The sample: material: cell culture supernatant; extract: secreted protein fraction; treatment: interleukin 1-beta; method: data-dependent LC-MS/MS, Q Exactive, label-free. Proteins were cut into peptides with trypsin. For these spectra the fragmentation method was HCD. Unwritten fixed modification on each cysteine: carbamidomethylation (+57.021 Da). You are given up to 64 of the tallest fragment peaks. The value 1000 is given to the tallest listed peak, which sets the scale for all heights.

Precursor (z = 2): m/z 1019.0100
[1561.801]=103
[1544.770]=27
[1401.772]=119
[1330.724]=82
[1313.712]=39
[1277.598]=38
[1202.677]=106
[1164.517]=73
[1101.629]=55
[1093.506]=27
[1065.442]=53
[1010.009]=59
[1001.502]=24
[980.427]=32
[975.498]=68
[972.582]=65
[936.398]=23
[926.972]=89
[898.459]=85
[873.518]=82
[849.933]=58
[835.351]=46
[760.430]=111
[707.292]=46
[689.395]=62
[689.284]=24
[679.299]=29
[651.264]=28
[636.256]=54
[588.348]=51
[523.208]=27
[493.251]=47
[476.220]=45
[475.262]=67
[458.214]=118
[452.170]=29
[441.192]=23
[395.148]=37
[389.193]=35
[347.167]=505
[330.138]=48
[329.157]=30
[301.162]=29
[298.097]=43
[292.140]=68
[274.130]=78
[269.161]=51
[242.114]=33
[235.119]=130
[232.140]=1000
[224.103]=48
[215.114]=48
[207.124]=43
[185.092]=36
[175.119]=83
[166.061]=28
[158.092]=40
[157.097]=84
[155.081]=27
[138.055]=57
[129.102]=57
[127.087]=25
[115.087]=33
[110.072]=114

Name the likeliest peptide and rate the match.
SPGPHCAQTEVIATLKN[+0.9840]GR
Confidence: 99%
Also possible: none

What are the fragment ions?
H immonium at 110.072; PG-CO internal at 127.087; PG internal at 155.081; a2 at 157.097; y1-NH3 at 158.092; y1 at 175.119; b2 at 185.092; PH-CO internal at 207.124; y2-NH3 at 215.114; b3-H2O at 224.103; y2 at 232.140; PH internal at 235.119; b3 at 242.114; GPH internal at 292.140; HC internal at 298.097; y3-H2O at 329.157; y3-NH3 at 330.138; y3 at 347.167; PGPH internal at 389.193; PHC internal at 395.148; GPHC internal at 452.170; b5-H2O at 458.214; y4 at 475.262; b5 at 476.220; y5 at 588.348; b6 at 636.256; a7 at 679.299; b7-H2O at 689.284; y6 at 689.395; b7 at 707.292; y7 at 760.430; b8 at 835.351; y15++ at 849.933; y8 at 873.518; y16++ at 898.459; y17++ at 926.972; b9 at 936.398; y9 at 972.582; y18++ at 975.498; prec-H2O++ at 1010.009; b10 at 1065.442; y10 at 1101.629; b11 at 1164.517; y11 at 1202.677; b12 at 1277.598; y12-NH3 at 1313.712; y12 at 1330.724; y13 at 1401.772; y14 at 1561.801